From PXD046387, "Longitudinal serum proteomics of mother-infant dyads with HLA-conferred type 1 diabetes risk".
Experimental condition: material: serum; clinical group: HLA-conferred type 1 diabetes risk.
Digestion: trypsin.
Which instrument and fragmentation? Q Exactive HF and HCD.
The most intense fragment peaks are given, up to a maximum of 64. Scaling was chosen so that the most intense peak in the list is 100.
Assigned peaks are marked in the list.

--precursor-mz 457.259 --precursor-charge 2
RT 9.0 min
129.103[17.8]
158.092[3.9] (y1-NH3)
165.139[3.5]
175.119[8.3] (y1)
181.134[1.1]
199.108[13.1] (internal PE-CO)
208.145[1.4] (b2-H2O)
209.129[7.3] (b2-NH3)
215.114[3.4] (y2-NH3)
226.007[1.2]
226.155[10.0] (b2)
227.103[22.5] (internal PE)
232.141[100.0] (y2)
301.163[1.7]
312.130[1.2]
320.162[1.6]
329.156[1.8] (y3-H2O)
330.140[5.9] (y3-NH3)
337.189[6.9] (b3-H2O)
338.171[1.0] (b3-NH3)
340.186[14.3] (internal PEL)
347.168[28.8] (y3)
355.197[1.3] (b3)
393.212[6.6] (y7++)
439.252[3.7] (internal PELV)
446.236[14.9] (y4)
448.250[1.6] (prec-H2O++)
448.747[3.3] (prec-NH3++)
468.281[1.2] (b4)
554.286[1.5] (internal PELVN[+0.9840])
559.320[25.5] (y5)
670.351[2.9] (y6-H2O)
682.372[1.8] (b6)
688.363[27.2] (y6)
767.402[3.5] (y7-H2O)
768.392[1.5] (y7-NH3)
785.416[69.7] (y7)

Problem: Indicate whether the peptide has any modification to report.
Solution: Yes, report deamidation on N6.

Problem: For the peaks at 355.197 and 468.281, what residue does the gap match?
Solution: Peak-to-peak difference 113.084; matches leucine or isoleucine (L/I), residue mass 113.084.

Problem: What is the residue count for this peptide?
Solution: Residue count: 8.

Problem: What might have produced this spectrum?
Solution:
- KPELVN[+0.9840]GR | 99%